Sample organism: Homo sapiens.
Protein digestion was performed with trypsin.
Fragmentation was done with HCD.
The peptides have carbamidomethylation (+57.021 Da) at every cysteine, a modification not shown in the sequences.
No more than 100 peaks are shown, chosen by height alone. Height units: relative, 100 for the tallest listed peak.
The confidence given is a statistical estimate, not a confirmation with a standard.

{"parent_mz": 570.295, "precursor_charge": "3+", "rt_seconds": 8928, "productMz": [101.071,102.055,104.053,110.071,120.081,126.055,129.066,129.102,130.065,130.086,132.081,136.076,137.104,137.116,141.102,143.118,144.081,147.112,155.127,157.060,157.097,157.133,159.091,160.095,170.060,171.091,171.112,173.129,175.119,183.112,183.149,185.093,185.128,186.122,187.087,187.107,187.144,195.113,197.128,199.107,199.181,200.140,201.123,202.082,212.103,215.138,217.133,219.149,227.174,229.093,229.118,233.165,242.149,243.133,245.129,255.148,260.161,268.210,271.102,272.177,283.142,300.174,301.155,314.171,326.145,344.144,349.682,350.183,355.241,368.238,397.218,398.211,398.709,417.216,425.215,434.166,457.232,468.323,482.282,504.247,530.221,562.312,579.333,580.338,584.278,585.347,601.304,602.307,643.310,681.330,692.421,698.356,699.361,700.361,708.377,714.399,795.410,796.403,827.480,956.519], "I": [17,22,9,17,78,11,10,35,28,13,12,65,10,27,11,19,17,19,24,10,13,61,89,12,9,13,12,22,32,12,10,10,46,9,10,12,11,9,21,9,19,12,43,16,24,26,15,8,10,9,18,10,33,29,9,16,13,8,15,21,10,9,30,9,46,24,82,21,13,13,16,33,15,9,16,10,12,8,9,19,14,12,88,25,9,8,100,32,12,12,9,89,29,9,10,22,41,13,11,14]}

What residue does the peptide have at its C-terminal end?
It is arginine (R).

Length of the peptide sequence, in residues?
Residue count: 17.

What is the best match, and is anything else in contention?
WLDDLLASPPPSGGGAR
Assignment confidence: 99%

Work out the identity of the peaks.
y1 at 175.12, y5 at 417.22, y6 at 504.25, y7 at 601.30, y7²⁺ at 301.16, y8 at 698.36, y8²⁺ at 349.68, y9 at 795.41, y9²⁺ at 398.21, b2 at 300.17, b4 at 530.22, b5 at 643.31, y7-NH3 at 584.28, y8-NH3 at 681.33, a2 at 272.18, int SGG at 202.08, int LDD at 344.14, int LDDL at 457.23, Imm-W at 159.09, Imm-W M+1 at 160.10, y8²⁺ M+1 at 350.18, y7 M+1 at 602.31, y8 M+1 at 699.36, y8 M+2 at 700.36

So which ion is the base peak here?
The peak at m/z 601.304 is the ion y7, which here means the last 7 residues (PSGGGAR), charge 1+.

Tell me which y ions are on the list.
y1, y5, y6, y7, y8 and y9.

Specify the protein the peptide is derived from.
182 kDa tankyrase-1-binding protein (TNKS1BP1, Q9C0C2), residues 684 to 700.